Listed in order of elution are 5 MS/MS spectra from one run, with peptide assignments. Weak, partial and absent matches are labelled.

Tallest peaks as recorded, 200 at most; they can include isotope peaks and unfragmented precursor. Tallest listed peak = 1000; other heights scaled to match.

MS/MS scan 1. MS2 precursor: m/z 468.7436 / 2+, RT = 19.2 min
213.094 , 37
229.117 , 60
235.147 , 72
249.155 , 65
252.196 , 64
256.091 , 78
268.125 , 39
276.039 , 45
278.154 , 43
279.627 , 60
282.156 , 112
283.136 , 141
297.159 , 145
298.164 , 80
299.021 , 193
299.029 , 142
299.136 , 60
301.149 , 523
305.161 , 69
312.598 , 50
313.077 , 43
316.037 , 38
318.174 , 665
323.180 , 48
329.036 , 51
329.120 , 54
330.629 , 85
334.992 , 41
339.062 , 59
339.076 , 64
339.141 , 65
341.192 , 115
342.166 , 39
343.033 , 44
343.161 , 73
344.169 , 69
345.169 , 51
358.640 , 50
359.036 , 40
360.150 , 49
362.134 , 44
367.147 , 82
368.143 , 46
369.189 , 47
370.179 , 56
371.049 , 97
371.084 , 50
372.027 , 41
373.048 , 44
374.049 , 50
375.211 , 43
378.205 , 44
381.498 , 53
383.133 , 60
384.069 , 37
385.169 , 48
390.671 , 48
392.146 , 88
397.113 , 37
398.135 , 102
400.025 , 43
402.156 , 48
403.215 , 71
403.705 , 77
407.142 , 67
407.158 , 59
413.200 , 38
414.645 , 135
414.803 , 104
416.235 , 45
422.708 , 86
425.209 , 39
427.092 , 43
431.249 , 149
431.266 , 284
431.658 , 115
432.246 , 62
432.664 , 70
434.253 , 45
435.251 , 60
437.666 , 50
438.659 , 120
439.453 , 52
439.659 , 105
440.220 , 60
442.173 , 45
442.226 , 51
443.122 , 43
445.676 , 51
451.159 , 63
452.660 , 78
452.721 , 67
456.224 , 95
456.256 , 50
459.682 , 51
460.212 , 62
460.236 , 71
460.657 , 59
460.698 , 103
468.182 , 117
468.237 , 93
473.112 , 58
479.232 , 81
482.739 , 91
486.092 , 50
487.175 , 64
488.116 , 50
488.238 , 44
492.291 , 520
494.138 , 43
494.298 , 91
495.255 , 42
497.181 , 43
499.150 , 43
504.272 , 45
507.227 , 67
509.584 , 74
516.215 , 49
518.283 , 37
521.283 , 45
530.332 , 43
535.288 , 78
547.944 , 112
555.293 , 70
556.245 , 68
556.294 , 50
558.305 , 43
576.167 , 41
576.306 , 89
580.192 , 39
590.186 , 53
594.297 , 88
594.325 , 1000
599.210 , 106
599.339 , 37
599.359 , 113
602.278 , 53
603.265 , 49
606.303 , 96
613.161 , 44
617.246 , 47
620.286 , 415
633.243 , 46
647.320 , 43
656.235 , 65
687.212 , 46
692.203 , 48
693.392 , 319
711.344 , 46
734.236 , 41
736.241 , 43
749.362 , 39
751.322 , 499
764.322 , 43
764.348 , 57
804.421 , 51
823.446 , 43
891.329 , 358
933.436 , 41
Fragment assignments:
y5	594.325
y3	318.174
y3-NH3	301.149
y6	693.392
y4	431.266
b4	343.161
precursor-NH3^2	460.236
y7-H2O	804.421
Proposed sequence: GGEVYINGK (confident)
Precursor error: +1.5 ppm; Matched intensity: 21%; Bond coverage: 4 of 8; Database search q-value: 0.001; Stretches of unproven order: G1-E3, N7-K9

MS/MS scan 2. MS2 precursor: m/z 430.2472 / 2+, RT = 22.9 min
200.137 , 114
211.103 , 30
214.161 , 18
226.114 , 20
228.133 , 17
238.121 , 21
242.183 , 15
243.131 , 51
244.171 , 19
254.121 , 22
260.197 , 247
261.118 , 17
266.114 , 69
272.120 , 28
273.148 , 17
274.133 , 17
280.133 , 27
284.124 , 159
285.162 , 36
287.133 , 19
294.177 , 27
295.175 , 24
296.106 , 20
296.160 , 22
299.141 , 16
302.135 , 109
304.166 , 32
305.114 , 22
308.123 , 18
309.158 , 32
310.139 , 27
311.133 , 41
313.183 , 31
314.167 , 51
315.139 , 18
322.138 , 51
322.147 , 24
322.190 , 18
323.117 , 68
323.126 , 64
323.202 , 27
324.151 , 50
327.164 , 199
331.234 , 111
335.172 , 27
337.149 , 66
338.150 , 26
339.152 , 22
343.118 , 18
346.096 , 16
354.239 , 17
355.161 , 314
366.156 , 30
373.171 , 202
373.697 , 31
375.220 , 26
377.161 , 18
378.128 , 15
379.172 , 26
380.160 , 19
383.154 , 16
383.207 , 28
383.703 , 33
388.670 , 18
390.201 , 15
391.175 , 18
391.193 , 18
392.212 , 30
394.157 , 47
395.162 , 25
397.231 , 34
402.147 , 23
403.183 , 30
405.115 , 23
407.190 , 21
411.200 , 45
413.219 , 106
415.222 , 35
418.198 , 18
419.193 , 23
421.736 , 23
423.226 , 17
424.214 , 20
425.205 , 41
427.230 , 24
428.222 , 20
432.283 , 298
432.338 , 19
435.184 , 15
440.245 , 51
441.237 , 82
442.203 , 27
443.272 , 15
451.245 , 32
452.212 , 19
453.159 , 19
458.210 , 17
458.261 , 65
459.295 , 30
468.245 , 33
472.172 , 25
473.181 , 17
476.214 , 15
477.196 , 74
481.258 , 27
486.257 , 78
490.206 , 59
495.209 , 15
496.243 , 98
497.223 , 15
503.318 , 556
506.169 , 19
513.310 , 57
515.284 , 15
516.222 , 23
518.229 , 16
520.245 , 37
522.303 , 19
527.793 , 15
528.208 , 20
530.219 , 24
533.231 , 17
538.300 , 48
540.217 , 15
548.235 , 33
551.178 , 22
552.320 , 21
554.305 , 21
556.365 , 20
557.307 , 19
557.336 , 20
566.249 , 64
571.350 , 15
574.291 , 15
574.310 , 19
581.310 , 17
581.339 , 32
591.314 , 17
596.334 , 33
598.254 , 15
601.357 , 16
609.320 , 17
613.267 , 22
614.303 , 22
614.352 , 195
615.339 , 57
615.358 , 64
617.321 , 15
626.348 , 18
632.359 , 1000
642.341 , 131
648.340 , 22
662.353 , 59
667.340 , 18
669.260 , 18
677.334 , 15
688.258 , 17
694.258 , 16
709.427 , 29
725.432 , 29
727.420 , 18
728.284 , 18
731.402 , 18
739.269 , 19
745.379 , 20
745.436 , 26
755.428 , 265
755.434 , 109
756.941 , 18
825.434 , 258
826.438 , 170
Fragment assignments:
y6	632.359
y5	503.318
y4	432.283
y2	260.197
int EATA	373.171
y6-H2O	614.352
int EAT-H2O	284.124
a2	200.137
y3	331.234
int EAT	302.135
y6-H2O isotope	615.358
y6-NH3	615.339
y7	745.436
precursor-NH3^2	421.736
b4	428.222
b2	228.133
Proposed sequence: NIEATALK (confident)
Precursor error: -1.4 ppm; Matched intensity: 36%; Bond coverage: 6 of 7; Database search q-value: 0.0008; Stretches of unproven order: L7-K8

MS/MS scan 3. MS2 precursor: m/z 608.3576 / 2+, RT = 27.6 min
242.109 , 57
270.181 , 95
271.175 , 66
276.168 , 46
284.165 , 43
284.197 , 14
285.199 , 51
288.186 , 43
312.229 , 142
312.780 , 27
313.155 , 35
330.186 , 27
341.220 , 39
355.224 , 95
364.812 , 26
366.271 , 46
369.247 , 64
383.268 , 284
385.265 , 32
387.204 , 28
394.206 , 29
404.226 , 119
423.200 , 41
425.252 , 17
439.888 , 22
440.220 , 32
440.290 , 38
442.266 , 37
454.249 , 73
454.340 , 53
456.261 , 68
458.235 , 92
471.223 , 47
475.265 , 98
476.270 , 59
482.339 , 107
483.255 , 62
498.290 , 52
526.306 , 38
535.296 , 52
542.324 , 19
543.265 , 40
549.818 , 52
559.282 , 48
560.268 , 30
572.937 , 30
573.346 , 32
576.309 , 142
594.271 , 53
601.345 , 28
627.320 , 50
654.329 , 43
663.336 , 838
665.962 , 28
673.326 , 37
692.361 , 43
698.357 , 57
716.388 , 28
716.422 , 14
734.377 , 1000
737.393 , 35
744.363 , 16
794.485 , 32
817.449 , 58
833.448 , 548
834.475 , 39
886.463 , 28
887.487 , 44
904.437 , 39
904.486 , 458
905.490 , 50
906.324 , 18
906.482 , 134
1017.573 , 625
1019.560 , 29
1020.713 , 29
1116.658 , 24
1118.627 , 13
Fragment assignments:
y7	734.377
y6	663.336
y10	1017.573
y8	833.448
y9	904.486
b4	383.268
b3	312.229
y5	576.309
y3	404.226
b5	482.339
y4	475.265
y4-NH3	458.235
y4 isotope	476.270
a5	454.340
y11-H2O^2	549.818
y9 isotope	905.490
y5-NH3	559.282
y2	276.168
b9-H2O	794.485
y3-NH3	387.204
y9-H2O	886.463
y11	1116.658
int VIA	284.197
Proposed sequence: VVIAVASTAQTR (confident)
Precursor error: +1.9 ppm; Matched intensity: 68%; Bond coverage: 10 of 11; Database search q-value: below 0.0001; Stretches of unproven order: T11-R12

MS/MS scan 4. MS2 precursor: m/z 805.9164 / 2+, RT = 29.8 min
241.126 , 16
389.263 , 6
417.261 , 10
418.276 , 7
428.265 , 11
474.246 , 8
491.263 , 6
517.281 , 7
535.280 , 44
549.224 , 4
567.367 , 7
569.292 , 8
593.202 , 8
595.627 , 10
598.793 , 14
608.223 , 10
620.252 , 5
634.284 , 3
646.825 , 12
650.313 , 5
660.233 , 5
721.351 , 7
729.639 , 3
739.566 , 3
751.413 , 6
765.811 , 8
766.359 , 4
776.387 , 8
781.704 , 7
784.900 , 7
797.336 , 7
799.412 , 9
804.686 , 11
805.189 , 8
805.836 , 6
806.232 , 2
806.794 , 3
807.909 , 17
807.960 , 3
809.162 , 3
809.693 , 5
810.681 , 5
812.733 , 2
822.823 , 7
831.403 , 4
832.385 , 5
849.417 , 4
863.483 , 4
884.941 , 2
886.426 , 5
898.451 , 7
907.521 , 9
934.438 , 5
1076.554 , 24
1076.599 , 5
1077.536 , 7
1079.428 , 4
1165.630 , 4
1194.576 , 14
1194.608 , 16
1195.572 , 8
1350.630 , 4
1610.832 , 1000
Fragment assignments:
precursor	1610.832
y5	535.280
b9	1076.554
y11	1194.576
b3	417.261
y11 isotope	1195.572
y7	721.351
y5-H2O	517.281
a3	389.263
y8-NH3	832.385
y6	650.313
y8-H2O	831.403
y8	849.417
Proposed sequence: LFRPFTQADASTTR (tentative)

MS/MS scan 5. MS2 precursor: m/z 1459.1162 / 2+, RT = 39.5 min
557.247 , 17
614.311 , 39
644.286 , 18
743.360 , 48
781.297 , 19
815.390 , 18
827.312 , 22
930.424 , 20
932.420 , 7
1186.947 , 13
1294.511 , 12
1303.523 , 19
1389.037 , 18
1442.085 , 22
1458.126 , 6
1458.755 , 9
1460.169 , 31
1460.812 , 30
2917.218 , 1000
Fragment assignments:
precursor	2917.218
b8	743.360
b7	644.286
b6	557.247
y24-NH3^2	1294.511
b19^2	932.420
Proposed sequence: AALGDESVANDLHAPGDDDDLFEDSEEA (tentative)

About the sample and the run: In terms of species, the sample is from Caulobacter vibrioides NA1000. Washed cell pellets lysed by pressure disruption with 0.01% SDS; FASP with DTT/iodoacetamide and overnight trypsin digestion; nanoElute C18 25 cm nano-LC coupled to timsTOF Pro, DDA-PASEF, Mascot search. Experimental condition: strain: NA1000; material: whole cells. Cleaved with trypsin. Instrument of acquisition: timsTOF Pro.